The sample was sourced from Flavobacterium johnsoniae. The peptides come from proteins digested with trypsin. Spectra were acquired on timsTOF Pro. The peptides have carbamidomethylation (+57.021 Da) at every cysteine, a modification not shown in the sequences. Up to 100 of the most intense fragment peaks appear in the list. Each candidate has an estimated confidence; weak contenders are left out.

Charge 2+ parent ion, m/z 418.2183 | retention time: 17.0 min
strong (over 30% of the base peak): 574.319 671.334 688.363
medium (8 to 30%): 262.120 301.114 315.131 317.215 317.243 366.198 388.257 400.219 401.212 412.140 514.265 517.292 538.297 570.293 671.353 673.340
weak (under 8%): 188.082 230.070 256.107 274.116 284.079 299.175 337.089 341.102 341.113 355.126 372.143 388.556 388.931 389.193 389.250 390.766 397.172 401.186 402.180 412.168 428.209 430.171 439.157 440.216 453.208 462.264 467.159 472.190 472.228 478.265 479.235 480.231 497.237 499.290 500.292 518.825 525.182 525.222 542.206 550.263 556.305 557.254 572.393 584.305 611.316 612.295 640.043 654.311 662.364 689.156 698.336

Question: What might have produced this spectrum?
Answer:
1. FNGEAGLK [high]

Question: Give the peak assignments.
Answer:
- 317.215: y(3)+
- 388.257: y(4)+
- 517.292: y(5)+
- 574.319: y(6)+
- 688.363: y(7)+
- 262.120: b(2)+
- 499.290: y(5)-H2O+
- 556.305: y(6)-H2O+
- 671.334: y(7)-NH3+
- 430.171: b(4)-H2O+
- 301.114: int(NGE)
- 315.131: int(GEAG)

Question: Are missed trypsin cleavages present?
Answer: Zero missed sites.

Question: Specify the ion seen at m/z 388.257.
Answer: That peak, m/z 388.257, is y(4)+: the last 4 residues (AGLK), charge 1+.

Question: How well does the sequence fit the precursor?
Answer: Computed m/z 418.2191, giving -1.8 ppm error.

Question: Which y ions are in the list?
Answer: y3, y4, y5, y6 and y7.